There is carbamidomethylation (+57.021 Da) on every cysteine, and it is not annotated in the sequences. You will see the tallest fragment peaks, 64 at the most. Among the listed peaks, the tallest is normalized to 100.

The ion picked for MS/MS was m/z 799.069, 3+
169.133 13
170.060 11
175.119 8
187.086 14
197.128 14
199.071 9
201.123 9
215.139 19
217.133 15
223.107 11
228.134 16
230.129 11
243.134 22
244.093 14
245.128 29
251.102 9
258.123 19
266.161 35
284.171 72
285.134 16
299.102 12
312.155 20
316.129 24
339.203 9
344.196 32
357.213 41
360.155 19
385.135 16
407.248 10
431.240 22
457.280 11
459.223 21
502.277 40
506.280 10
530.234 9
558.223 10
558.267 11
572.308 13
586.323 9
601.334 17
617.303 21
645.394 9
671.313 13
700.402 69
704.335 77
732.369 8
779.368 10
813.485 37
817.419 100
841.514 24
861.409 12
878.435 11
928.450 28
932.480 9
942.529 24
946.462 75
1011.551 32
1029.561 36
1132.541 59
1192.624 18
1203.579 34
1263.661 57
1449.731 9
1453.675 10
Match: KLDPFVIESYAWELSDAFHK
Confidence: 99%
Monoisotopic mass: 2394.1896 Da
Intensity explained: 82%
Backbone bonds with an ion: 15 of 19
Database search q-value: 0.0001
Neutral mass: 2394.185 Da
Marked peaks: 284.17 y2; 431.24 y3; 502.28 y4; 617.30 y5; 704.34 y6; 817.42 y7; 946.46 y8; 1132.54 y9; 1203.58 y10; 1453.68 y12; 357.21 b3; 601.33 b5; 700.40 b6; 813.49 b7; 407.25 b7++; 942.53 b8; 1029.56 b9; 1192.62 b10; 1263.66 b11; 1449.73 b12; 266.16 y2-H2O; 928.45 y8-H2O; 558.27 y9-NH3++; 339.20 b3-H2O; 1011.55 b9-H2O; 506.28 b9-H2O++; 201.12 internal LS; 215.14 internal IE-CO; 217.13 internal PF-CO; 223.11 internal SY-CO; 230.13 internal AW-CO; 243.13 internal IE; 245.13 internal PF; 251.10 internal SY; 258.12 internal AW; 285.13 internal FH; 316.13 internal WE; 344.20 internal PFV; 360.16 internal DPF; 457.28 internal PFVI; 459.22 internal DPFV; 586.32 internal PFVIE

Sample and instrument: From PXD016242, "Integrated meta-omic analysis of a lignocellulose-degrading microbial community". Conditions of this sample: organism: SEM1b microbial consortium (Ruminiclostridium thermocellum, Coprothermobacter proteolyticus, Methanothermobacter thermautotrophicus and others); material: cells from culture; medium: spruce cellulose medium; time: 18 h. Digested with trypsin. Instrument and fragmentation method: Q Exactive, HCD.